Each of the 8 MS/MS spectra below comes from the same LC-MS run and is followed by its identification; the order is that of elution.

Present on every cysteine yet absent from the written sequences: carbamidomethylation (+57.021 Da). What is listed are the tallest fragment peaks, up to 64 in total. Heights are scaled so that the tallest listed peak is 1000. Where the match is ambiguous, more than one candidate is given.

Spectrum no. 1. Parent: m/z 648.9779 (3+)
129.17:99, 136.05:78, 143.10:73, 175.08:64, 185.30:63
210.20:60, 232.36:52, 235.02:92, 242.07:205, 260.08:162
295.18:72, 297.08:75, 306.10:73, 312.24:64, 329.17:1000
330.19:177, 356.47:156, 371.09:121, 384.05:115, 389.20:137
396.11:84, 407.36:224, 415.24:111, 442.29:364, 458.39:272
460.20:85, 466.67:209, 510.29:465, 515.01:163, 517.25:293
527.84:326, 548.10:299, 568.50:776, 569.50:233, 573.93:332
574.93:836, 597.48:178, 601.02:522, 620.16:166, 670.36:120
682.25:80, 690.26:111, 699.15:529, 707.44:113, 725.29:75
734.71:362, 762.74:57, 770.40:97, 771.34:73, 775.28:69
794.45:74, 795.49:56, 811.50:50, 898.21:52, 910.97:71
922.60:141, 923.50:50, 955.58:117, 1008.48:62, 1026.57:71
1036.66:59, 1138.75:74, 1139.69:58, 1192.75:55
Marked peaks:
175.08 y1
329.17 y3
442.29 y4
707.44 y6
794.45 y7
922.60 y9
1036.66 y10
670.36 y13 2+
699.15 y14 2+
734.71 y15 2+
770.40 y16 2+
260.08 b3
312.24 y3-NH3
242.07 b3-H2O
389.20 b4-H2O
460.20 b5-H2O
620.16 y12 2+ or b14 2+
923.50 y9 iso1
Candidate peptides:
- DGSM(+15.99)AAGTTTNGASHKIPGR, probability 99%
Mods: oxidation on M4
Chemical formula: C77H129N27O30S
Calculated mass: 1943.9119 Da
Error: -0.0 ppm
Protein: N4-(Beta-N-acetylglucosaminyl)-L-asparaginase (FOXG_04115, A0A0J9UQX1)
Residues: 213-232
Order taken from the database: D1-S3, G12-A13, H15-K16, P18-G19

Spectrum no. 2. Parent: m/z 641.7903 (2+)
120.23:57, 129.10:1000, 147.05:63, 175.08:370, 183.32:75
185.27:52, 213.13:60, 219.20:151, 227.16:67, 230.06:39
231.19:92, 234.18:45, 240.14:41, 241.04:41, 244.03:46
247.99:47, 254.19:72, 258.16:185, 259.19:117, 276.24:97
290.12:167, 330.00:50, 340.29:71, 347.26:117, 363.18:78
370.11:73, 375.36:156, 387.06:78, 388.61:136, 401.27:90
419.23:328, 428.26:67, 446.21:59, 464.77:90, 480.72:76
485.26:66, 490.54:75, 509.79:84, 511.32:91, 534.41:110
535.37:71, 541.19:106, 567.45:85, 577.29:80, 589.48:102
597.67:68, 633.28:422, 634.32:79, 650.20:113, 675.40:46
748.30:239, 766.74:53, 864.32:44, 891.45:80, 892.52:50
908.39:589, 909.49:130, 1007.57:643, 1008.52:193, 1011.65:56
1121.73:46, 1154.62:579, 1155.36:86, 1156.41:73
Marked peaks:
175.08 y1
290.12 y2
419.23 y3
534.41 y4
633.28 y5
748.30 y6
908.39 y7
1007.57 y8
1154.62 y9
276.24 b2
375.36 b3
650.20 b5
864.32 b7
401.27 y3-H2O
891.45 y7-NH3
258.16 b2-H2O
347.26 a3
120.23 immonium F
634.32 y5 iso1
892.52 y7-NH3 iso1
909.49 y7 iso1
1008.52 y8 iso1
Candidate peptides:
- KFVCDVDEDR, probability 99%
Mods: only the fixed ones
Chemical formula: C53H83N15O20S
Calculated mass: 1281.5660 Da
Error: +0.1 ppm
Protein: WSC domain-containing protein (FOXG_02983, A0A0J9UH29)
Residues: 425-434
Order taken from the database: none

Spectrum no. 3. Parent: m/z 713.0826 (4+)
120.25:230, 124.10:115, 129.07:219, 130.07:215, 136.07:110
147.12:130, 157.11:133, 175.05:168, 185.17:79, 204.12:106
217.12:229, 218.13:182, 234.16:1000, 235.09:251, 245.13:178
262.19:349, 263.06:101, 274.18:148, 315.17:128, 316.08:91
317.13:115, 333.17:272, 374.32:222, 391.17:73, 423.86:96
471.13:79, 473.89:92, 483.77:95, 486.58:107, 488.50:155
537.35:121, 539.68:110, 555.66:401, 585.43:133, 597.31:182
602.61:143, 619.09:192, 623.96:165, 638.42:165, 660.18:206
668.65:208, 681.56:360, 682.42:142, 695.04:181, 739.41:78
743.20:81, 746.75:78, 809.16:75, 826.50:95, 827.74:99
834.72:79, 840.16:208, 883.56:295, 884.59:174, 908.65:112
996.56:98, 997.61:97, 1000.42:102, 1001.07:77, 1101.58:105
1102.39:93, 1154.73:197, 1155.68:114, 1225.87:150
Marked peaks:
147.12 y1
317.13 y3
374.32 y4
537.35 y5
638.42 y6
739.41 y7
826.50 y8
883.56 y9
996.56 y10
1154.73 y12
262.19 b2
333.17 b3
695.04 b15 2+
245.13 b2-NH3
315.17 b3-H2O
234.16 a2
120.25 immonium F
136.07 immonium Y
884.59 y9 iso1
1155.68 y12 iso1
Candidate peptides:
- NFAGGSDSDGQGHGTHVAGTIGSTTYGVAK, probability 99%
Mods: none
Chemical formula: C119H181N37O45
Calculated mass: 2848.3012 Da
Error: +0.0 ppm
Protein: Cuticle-degrading protease (FOXG_12263, A0A0J9VNU2)
Residues: 168-197
Order taken from the database: N1-F2, G4-T15, H16-A18, G19-T20, V28-A29

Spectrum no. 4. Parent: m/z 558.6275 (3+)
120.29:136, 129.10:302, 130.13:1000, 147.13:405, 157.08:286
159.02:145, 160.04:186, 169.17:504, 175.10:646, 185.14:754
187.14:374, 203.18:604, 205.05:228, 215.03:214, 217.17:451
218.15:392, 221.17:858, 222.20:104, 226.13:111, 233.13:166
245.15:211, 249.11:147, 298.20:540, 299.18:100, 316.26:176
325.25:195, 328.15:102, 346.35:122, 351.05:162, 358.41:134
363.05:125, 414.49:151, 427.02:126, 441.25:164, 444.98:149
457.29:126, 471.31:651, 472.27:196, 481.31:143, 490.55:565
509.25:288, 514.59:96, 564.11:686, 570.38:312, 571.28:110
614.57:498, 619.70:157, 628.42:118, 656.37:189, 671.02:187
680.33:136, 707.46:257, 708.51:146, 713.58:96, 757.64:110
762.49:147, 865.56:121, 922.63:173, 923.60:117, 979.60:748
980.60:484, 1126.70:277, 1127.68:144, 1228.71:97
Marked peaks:
147.13 y1
218.15 y2
471.31 y5
570.38 y6
707.46 y7
865.56 y9
922.63 y10
979.60 y11
490.55 y11 2+
1126.70 y12
564.11 y12 2+
614.57 y13 2+
680.33 y14 2+
203.18 b2
316.26 b3
129.10 y1-H2O
130.13 y1-NH3
481.31 y11-H2O 2+
185.14 b2-H2O
298.20 b3-H2O
175.10 a2
472.27 y5 iso1
571.28 y6 iso1
708.51 y7 iso1
923.60 y10 iso1
980.60 y11 iso1
1127.68 y12 iso1
Candidate peptides:
- TTLMTFGGGTHVGPVAK, probability 99%
Mods: none
Chemical formula: C74H120N20O22S
Calculated mass: 1672.8607 Da
Error: -0.0 ppm
Protein: FAD-binding PCMH-type domain-containing protein (FOXG_03535, A0A0J9ULH8)
Residues: 124-140
Order taken from the database: G9-T10, G13-V15

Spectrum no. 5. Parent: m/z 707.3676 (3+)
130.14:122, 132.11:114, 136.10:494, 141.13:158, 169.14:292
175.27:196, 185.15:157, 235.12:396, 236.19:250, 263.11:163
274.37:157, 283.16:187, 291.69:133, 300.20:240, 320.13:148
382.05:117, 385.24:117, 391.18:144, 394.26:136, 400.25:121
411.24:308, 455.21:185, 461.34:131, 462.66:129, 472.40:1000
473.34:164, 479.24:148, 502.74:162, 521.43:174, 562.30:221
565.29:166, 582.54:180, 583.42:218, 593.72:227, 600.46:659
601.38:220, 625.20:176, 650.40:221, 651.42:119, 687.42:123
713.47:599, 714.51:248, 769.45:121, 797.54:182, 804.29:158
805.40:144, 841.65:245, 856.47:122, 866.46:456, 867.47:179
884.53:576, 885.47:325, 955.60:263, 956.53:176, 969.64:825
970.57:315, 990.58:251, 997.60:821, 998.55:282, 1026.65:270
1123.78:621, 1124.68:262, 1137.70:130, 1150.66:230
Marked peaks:
175.27 y1
274.37 y2
472.40 y4
600.46 y5
713.47 y6
841.65 y7
955.60 y8
1026.65 y9
1123.78 y10
562.30 y10 2+
650.40 b6
797.54 b7
884.53 b8
997.60 b9
866.46 b8-H2O
769.45 a7
856.47 a8
583.42 b11 2+ or y5-NH3
136.10 immonium Y
473.34 y4 iso1
601.38 y5 iso1
651.42 b6 iso1
714.51 y6 iso1
885.47 b8 iso1
956.53 y8 iso1
998.55 b9 iso1
1124.68 y10 iso1
Candidate peptides:
- DRGTYGFSLPANQIQPTVR, probability 99%
Mods: none
Chemical formula: C93H146N28O29
Calculated mass: 2119.0811 Da
Error: -0.0 ppm
Protein: Carboxypeptidase A4 (FOXG_13348, A0A0J9VV65)
Residues: 382-400
Order taken from the database: D1-G6, P16-T17

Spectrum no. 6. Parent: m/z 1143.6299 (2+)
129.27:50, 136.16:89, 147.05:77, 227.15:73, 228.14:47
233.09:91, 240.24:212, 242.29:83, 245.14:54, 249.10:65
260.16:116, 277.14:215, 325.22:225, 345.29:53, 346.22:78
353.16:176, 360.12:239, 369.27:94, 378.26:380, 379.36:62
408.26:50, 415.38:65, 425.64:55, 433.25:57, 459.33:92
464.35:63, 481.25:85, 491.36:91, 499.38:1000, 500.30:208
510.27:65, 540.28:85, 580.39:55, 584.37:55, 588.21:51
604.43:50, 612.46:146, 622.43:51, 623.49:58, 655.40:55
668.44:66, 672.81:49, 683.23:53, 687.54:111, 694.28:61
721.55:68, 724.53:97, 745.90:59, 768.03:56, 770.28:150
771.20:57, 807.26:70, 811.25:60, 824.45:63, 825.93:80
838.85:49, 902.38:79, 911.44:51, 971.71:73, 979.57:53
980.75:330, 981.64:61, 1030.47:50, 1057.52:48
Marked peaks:
147.05 y1
260.16 y2
499.38 y5
612.46 y6
770.28 y8
980.75 y10
668.44 y13 2+
277.14 b2
378.26 b3
622.43 b5
242.29 y2-H2O
360.12 b3-H2O
491.36 b4-H2O
604.43 b5-H2O
249.10 a2
481.25 a4 or y5-H2O
136.16 immonium Y
379.36 b3 iso1
500.30 y5 iso1
771.20 y8 iso1
981.64 y10 iso1
Candidate peptides:
- LYTMIQGGSINQPISAIPAAIK, probability 99%
Mods: none
Chemical formula: C103H172N26O30S
Calculated mass: 2285.2453 Da
Error: -0.0 ppm
Protein: Probable glucan endo-1,3-beta-glucosidase eglC (FOXG_06359, A0A0J9WLP2)
Residues: 62-83
Order taken from the database: L1-Y2, M4-I5, Q6-S9, I10-Q12, P13-I14, S15-A16, P18-A20

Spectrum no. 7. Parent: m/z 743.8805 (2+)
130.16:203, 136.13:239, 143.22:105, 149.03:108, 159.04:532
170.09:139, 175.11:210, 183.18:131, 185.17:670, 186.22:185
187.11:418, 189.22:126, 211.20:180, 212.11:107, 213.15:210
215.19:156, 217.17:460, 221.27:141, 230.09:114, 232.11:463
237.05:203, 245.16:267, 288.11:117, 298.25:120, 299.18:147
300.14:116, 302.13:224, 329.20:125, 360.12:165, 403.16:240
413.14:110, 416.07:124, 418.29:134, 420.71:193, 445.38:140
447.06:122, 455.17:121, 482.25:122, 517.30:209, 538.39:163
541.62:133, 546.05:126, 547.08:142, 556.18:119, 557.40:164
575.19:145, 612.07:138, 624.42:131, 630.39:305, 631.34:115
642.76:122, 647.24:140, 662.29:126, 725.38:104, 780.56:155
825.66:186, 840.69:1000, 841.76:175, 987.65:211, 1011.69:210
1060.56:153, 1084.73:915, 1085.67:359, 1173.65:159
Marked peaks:
175.11 y1
232.11 y2
418.29 y4
517.30 y5
630.39 y6
840.69 y8
987.65 y9
1084.73 y10
187.11 b2
302.13 b3
403.16 b4
647.24 b6
215.19 y2-NH3
329.20 y3-H2O
482.25 b5-H2O
159.04 a2
631.34 y6 iso1
841.76 y8 iso1
1085.67 y10 iso1
Candidate peptides:
- DADTPFPILVADGR, probability 99%
Mods: none
Chemical formula: C66H103N17O22
Calculated mass: 1485.7464 Da
Error: +0.1 ppm
Protein: Lysophospholipase (FOXG_17505, A0A0J9WAQ5)
Residues: 107-120
Order taken from the database: D1-A2, P7-I8, A11-D12

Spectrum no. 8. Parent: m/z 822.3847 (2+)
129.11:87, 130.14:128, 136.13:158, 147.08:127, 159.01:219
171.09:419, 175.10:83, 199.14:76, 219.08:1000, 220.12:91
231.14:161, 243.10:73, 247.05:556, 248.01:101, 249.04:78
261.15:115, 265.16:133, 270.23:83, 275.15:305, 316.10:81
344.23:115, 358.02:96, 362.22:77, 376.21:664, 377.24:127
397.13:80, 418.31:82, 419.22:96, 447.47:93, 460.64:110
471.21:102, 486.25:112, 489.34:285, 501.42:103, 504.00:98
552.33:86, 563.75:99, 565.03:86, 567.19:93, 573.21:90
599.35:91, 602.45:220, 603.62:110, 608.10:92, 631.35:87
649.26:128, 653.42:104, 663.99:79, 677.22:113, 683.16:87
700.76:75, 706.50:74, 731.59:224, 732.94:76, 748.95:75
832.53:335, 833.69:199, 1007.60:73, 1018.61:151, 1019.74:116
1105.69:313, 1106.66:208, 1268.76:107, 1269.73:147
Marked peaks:
147.08 y1
275.15 y3
489.34 y5
602.45 y6
731.59 y7
832.53 y8
1018.61 y9
1105.69 y10
1268.76 y11
247.05 b2
129.11 y1-H2O
130.14 y1-NH3
608.10 b5-H2O
219.08 a2
376.21 y4 or b3
136.13 immonium Y
159.01 immonium W
603.62 y6 iso1
833.69 y8 iso1
1019.74 y9 iso1
1106.66 y10 iso1
Candidate peptides:
- DMEYSWTELLTGAK, probability 99%
Mods: none
Chemical formula: C73H110N16O25S
Calculated mass: 1642.7549 Da
Error: -0.0 ppm
Protein: Alpha-galactosidase (FOXG_04398, A0A0J9UNI4)
Residues: 373-386
Order taken from the database: D1-M2, L10-T11, G12-A13

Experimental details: Sample from Fusarium oxysporum f. sp. lycopersici 4287. Recorded for this sample: strain: 4287; extract: secreted proteins, 3 kDa cutoff concentrate, in-gel trypsin digest. The protease here was trypsin. Tandem mass spectra were obtained on LTQ Orbitrap Elite. Fragments were measured at unit resolution, so match them within 0.5 m/z.